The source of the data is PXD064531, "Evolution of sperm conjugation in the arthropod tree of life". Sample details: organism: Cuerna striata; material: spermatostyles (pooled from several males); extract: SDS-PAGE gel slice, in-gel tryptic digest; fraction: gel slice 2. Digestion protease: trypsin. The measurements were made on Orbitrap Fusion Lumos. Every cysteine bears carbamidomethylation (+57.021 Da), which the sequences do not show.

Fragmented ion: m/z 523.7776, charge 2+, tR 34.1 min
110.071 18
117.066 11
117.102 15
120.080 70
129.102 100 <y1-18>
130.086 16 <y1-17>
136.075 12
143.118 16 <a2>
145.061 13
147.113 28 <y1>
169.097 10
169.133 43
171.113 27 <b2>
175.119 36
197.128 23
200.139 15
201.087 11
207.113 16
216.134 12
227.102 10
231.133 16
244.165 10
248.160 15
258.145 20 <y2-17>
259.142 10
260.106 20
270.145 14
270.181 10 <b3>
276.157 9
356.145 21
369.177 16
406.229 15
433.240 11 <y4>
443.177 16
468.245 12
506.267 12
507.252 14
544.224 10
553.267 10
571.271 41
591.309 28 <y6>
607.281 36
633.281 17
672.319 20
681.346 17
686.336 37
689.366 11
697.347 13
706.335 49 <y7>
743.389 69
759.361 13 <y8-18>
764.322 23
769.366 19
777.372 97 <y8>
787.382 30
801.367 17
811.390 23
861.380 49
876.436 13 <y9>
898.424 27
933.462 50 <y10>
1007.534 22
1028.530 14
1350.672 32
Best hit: LGVADSAGTQK, 99%
PTMs: none; Formula: C43H75N13O17; Error: +0.2 ppm; Bonds covered: 7 of 10; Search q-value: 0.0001; Source protein: Alanine--tRNA ligase (g.30343, A0A1B6FEA7); Position in protein: 965-975